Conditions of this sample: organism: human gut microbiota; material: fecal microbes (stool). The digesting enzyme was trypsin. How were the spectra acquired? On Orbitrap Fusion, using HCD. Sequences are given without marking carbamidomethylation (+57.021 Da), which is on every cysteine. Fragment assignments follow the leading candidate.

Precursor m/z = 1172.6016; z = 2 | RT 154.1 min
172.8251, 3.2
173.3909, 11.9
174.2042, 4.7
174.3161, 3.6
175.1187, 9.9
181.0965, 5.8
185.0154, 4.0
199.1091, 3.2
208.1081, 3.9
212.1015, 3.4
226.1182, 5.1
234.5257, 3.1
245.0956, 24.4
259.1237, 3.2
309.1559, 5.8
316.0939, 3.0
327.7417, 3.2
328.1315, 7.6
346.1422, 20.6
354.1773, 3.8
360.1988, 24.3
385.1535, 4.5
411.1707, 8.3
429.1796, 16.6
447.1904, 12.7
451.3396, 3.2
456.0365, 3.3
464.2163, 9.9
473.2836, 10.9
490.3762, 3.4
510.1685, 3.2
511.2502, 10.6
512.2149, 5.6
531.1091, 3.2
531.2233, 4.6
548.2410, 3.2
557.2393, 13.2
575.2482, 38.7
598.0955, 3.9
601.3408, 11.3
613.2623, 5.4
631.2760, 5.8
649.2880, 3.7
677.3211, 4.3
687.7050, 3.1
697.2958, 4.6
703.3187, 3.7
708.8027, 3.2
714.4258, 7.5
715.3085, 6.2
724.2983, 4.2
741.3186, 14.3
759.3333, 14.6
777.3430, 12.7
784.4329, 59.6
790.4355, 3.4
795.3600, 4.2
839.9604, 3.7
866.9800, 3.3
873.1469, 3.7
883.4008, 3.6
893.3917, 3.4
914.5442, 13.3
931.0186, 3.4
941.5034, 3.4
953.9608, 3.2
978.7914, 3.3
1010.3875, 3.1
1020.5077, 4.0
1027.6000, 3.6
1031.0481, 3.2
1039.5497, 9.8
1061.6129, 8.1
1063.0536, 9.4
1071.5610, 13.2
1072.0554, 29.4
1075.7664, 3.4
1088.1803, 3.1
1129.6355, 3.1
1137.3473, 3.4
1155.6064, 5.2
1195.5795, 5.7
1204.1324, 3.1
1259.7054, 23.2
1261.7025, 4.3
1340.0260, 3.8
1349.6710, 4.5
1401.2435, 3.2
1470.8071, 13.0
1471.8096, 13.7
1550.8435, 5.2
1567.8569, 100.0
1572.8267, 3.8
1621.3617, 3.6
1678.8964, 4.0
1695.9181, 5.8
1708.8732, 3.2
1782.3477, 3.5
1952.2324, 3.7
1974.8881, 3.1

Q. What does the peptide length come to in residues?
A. It has 21 residues.

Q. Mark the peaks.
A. y1 +R = 175.12 | y3 +GQ = 360.20 | y4 +I = 473.28 | y5 +Q = 601.34 | y6 +L = 714.43 | y8 +SL = 914.54 | y9 +F = 1061.61 | y11 +PT = 1259.71 | y13 +PN = 1470.81 | y14 +P = 1567.86 | y14(2+) = 784.43 | y15 +Q = 1695.92 | y19(2+) = 1071.56 | b4 = 447.19 | b5 +T = 548.24 | b6 +T = 649.29 | b7 +Q = 777.34 | y14-NH3 = 1550.84 | y15-NH3 = 1678.90 | y19-CH4SO(2+) = 1039.55 | b4-H2O = 429.18 | b6-H2O = 631.28 | b7-H2O = 759.33 | int. TP-H2O = 181.10 | int. TP = 199.11 | int. PN = 212.10 | int. QP = 226.12 | int. PM[+15.9949] = 245.10 | int. PPN = 309.16 | int. TPM[+15.9949]-H2O = 328.13 | int. TPM[+15.9949] = 346.14 | int. PM[+15.9949]TTQ = 575.25 | y19(2+) M+1 = 1072.06 | y13 M+1 = 1471.81

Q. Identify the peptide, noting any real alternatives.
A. TTPM[+15.9949]TTQPPNPTFSLLQIGQR
Estimated confidence: 99%

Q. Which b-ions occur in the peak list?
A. b4, b5, b6 and b7.

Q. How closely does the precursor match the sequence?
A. Calculated m/z: 1172.6019; error: -0.3 ppm.